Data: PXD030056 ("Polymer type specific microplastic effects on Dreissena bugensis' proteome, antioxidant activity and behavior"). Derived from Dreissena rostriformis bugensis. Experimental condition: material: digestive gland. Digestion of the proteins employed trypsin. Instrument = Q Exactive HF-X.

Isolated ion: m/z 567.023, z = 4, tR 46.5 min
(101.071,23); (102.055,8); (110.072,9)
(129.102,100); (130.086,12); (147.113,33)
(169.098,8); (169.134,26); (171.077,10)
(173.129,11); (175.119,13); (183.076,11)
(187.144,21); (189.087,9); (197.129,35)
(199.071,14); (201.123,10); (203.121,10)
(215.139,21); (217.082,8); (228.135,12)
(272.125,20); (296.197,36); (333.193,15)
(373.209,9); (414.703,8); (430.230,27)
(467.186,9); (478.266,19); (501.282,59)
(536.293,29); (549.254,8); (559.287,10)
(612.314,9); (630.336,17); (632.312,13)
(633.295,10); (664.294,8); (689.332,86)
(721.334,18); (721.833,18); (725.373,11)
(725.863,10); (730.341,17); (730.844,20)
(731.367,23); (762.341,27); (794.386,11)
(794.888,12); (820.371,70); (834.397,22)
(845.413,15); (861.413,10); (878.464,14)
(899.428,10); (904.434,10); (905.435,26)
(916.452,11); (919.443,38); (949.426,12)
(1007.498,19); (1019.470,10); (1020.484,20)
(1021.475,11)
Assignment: GSQPVEMSPIEHSHRDPAYK (prob. 60%)
Neutral mass: 2264.063 Da
Peak annotations: 147.113 (y1+), 478.266 (y4+), 725.373 (y12++), 834.397 (y14++), 129.102 (y1-H2O+), 130.086 (y1-NH3+), 101.071 (Q immonium), 102.055 (E immonium), 110.072 (H immonium)